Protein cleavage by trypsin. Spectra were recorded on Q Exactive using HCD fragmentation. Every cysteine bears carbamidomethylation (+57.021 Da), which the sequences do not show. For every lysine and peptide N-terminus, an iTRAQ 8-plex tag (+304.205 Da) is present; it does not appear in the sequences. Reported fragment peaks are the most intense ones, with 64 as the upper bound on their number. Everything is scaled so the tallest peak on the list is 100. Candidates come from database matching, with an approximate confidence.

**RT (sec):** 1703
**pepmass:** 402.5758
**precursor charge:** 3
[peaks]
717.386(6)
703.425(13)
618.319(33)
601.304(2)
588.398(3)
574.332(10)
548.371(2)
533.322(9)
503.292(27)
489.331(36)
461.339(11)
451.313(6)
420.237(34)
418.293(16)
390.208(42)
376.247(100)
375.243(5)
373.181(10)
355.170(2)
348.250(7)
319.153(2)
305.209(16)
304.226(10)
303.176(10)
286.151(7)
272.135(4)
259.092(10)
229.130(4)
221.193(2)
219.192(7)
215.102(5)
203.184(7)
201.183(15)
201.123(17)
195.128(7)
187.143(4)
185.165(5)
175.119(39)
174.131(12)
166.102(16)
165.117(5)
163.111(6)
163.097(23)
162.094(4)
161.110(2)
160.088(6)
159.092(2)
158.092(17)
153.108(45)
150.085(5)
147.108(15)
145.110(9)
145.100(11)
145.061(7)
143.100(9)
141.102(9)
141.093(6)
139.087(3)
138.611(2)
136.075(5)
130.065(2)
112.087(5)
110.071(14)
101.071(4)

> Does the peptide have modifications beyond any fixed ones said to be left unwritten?
No, none.

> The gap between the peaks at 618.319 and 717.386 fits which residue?
Subtraction gives 99.067, which matches the residue mass of valine (V) (99.068).

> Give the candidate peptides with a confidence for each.
1. ALVDISGAR	99%

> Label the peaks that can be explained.
y1+ = 175.119 | y3+ = 303.176 | y4+ = 390.208 | y5+ = 503.292 | y6+ = 618.319 | y7+ = 717.386 | b1+ = 376.247 | b2+ = 489.331 | b3+ = 588.398 | b4+ = 703.425 | y1-NH3+ = 158.092 | y2-NH3+ = 229.130 | y3-NH3+ = 286.151 | y4-NH3+ = 373.181 | a1+ = 348.250 | a2+ = 461.339 | int SG = 145.061 | int IS = 201.123 | int VD = 215.102 | immonium R-NH3 = 112.087 | cleaved tag = 305.209

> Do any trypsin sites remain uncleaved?
None present.

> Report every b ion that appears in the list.
b1, b2, b3 and b4.